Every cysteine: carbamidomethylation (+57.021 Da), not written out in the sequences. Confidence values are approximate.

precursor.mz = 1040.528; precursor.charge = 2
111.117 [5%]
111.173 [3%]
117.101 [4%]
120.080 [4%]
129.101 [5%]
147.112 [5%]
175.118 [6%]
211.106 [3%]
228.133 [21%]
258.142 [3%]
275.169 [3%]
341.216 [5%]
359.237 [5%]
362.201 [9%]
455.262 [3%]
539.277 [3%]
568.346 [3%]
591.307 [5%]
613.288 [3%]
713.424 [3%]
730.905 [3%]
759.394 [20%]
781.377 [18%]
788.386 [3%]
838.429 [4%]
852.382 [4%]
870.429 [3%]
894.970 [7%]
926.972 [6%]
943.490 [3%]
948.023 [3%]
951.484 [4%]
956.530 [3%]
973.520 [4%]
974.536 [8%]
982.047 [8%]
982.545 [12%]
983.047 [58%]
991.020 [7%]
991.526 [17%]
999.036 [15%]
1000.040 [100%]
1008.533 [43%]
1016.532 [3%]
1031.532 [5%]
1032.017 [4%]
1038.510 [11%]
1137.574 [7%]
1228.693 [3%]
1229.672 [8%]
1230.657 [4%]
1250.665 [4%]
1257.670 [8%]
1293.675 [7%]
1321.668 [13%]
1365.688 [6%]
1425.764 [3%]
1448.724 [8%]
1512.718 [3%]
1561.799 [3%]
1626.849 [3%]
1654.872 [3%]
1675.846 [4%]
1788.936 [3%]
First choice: VQLNLMDLVSGIPATQSQK with a potassium ion in place of a proton (+37.956 Da); the site is not settled
Probability correct: 90%
From protein: Laminin subunit beta-3 (LAMB3, Q13751)
Protein positions: 189-207
Protein's organism: Homo sapiens
Precursor neutral mass: 2079.041 Da
Labelled peaks:
* 147.112 = y1
* 275.169 = y2
* 362.201 = y3
* 591.307 = y5
* 759.394 = y7
* 1016.532 = y10
* 1228.693 = y12
* 1512.718 = y14
* 870.429 = y16++
* 926.972 = y17++
* 228.133 = b2
* 341.216 = b3
* 455.262 = b4
* 568.346 = b5
* 852.382 = b7
* 1321.668 = b12
* 129.101 = y1-H2O
* 258.142 = y2-NH3
* 211.106 = b2-NH3
* 1031.532 = prec-H2O++
* 1032.017 = prec-NH3++
* 613.288 = int. PATQSQ

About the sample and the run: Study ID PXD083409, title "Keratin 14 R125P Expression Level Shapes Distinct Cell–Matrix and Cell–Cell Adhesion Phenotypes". The sample originates from Homo sapiens. The study asks how the expression level of the dominant keratin 14 R125P mutation, which causes epidermolysis bullosa simplex, reshapes the adhesome and matrisome. Integrin adhesion complexes were isolated from isogenic human keratinocyte lines expressing defined ratios of wild-type and mutant K14 and quantified by label-free spectral-count proteomics. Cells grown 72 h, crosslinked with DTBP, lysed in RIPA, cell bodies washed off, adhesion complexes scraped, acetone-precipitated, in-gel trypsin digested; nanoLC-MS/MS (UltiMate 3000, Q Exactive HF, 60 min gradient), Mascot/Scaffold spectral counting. Experimental condition: material: integrin adhesion complexes from keratinocytes; time: 72 h culture; extract: DTBP-crosslinked integrin adhesion complex isolation, in-gel trypsin digestion. Proteolysis was carried out with trypsin. Mass spectrometer: Q Exactive HF.